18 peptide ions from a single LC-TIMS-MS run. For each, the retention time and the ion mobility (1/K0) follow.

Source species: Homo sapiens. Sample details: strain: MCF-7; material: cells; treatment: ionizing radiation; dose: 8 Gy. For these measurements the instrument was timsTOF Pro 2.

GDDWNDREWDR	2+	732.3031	16.7	0.996
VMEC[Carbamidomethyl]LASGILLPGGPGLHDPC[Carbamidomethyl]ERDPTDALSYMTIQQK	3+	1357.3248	74.9	1.205
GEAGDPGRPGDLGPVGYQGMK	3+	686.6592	26.2	0.856
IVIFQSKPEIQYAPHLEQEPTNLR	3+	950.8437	49.3	1.062
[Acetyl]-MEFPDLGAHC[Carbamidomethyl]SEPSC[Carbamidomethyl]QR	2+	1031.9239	47.7	1.198
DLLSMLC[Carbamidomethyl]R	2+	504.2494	61.6	0.841
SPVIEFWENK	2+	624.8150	49.0	0.939
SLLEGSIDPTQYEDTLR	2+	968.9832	60.5	1.142
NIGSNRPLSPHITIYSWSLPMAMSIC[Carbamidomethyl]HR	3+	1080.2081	64.9	1.121
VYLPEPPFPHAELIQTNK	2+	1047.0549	57.9	1.249
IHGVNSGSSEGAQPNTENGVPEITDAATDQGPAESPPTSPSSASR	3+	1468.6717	35.0	1.186
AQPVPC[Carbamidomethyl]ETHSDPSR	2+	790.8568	5.8	1.015
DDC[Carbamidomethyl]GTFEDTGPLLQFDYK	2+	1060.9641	68.6	1.203
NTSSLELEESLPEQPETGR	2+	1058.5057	40.6	1.178
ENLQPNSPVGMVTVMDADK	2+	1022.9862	52.6	1.189
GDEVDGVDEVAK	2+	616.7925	15.2	0.924
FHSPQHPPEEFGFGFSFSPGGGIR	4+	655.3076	56.1	0.881
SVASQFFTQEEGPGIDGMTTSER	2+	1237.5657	55.4	1.278